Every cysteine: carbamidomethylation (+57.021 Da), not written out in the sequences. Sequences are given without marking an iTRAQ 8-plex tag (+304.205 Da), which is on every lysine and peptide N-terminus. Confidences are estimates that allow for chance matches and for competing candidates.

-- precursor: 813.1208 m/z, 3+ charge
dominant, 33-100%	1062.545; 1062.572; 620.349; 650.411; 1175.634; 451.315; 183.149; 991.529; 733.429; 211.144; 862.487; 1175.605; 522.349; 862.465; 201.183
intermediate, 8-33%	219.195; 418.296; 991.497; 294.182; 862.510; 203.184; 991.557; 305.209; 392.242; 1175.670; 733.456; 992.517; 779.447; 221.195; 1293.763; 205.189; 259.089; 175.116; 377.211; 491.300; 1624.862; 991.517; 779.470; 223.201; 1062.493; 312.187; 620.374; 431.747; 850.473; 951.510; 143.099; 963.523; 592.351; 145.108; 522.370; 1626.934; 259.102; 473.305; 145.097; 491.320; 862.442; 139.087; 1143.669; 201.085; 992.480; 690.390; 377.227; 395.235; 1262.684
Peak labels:
451.315	y1 +K
522.349	y2 +A
650.411	y4 +GA
779.447	y5 +E
850.473	y6 +A
392.242	b1 +S
491.320	b2 +V
620.349	b3 +E
733.429	b4 +L
862.487	b5 +E
991.529	b6 +E
1062.572	b7 +A
1175.634	b8 +L
473.305	b2-H2O
592.351	a3
963.523	a6
312.187	int PLT
305.209	tag ion
Candidates:
  SVELEEALPLTTAEGAAK: 0.99
Modified residues: only the fixed ones
Monoisotopic mass: 2436.3573 Da
Precursor mass error: -6.9 ppm
Bond coverage: 13 of 17
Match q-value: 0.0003
Residues whose order the peaks leave open: P9-T12, G15-A16

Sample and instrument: Organism: Felis catus. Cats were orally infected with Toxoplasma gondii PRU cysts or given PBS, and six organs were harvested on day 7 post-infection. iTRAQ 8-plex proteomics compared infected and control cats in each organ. Experimental condition: time: 7 days post-infection. Enzyme used for proteolysis: trypsin. MS/MS acquired on TripleTOF 5600.